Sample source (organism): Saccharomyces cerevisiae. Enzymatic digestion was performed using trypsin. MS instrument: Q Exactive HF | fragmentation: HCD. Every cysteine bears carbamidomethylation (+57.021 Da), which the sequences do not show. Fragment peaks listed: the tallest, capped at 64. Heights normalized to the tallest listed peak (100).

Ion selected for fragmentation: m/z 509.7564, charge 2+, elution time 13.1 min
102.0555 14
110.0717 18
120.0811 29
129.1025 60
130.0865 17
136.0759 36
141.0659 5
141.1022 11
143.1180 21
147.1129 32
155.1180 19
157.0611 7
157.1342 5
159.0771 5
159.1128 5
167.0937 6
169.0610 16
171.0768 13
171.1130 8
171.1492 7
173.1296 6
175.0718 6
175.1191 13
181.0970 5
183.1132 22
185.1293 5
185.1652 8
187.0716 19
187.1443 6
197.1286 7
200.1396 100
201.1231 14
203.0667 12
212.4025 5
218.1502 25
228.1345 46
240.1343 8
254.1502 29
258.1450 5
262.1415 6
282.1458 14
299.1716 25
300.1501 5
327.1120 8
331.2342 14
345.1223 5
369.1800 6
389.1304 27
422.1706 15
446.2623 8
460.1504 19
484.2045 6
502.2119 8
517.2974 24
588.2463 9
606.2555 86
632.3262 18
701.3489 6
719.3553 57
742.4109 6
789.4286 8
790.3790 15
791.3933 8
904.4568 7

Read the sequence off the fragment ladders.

For precursor m/z 509.7564 and charge 2+: neutral mass 1017.498 Da.

y series, read from the C-terminus, starting from water plus a proton (19.018):
y1 147.1129: +128.0951 = K
y2 218.1502: +71.0373 = A
y3 331.2342: +113.0840 = L/I
y4 446.2623: +115.0281 = D
y5 517.2974: +71.0351 = A
y6 632.3262: +115.0288 = D
y7 719.3553: +87.0291 = S
Delta mass, final y ion to intact peptide (MH+): 299.15 = a gap, perhaps L/I + W

b series (read from the N-terminus; start 1.007, a proton):
b ion 187.0716: +186.0643 = a gap, perhaps W, or A + D, or E + G
b ion 502.2119: +315.1403 = a gap, perhaps E + W

Across the two ladders, b 187.0716 to the complement of y 719.3553: 113.09 = L/I

Putting the steps together: [186.0643 Da]LSDADLAK. This is not a full sequence. Each L may be isoleucine.

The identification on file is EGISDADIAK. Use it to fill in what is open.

The gap of 186.0643 is EG, calculated 186.064.
Total: 1017.498 Da calculated, 1017.498 Da from the precursor.

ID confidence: firm, 99%
Assignments: a1 = 102.0555; y1-H2O = 129.1025; y1-NH3 = 130.0865; y1 = 147.1129; a2 = 159.0771; b2-H2O = 169.0610; b2 = 187.0716; y2-H2O = 200.1396; y2-NH3 = 201.1231; y2 = 218.1502; int(GIS-H2O) = 240.1343; int(GIS) = 258.1450; b3-H2O = 282.1458; y3 = 331.2342; b4-H2O = 369.1800; int(SDAD) = 389.1304; y4 = 446.2623; b5-H2O = 484.2045; b5 = 502.2119; y5 = 517.2974; y6 = 632.3262; y7-H2O = 701.3489; y7 = 719.3553